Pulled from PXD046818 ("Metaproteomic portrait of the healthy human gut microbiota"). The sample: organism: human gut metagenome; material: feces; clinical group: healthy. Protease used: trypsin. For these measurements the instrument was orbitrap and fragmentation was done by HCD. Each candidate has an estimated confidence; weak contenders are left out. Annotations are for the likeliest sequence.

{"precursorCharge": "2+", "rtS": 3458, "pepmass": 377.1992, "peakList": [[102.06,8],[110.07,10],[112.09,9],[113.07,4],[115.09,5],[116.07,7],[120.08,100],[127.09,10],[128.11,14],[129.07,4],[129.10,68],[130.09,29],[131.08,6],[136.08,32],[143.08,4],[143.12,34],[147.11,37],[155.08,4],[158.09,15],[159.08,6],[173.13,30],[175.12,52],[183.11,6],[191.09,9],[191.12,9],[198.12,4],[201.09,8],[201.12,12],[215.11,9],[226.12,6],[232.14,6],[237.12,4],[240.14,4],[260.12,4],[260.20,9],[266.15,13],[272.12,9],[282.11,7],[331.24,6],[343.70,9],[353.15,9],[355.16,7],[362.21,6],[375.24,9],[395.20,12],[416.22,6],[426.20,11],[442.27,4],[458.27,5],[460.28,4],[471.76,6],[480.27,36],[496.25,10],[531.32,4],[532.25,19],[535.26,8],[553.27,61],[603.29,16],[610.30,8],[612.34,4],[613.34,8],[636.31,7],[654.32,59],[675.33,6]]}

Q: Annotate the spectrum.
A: 175.12 (y1 +R), 232.14 (y2 +G), 395.20 (y3 +Y), 496.25 (y4 +T), 553.27 (y5 +G), 654.32 (y6 +T), 201.12 (b2 +VT), 158.09 (y1-NH3), 215.11 (y2-NH3), 535.26 (y5-H2O), 636.31 (y6-H2O), 183.11 (b2-H2O), 240.14 (b3-H2O), 173.13 (a2), 260.12 (int TGT), 112.09 (immonium R-NH3), 136.08 (immonium Y)

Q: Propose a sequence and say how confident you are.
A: VTGTYGR
Reliability: 0.99

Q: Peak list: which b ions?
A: b2.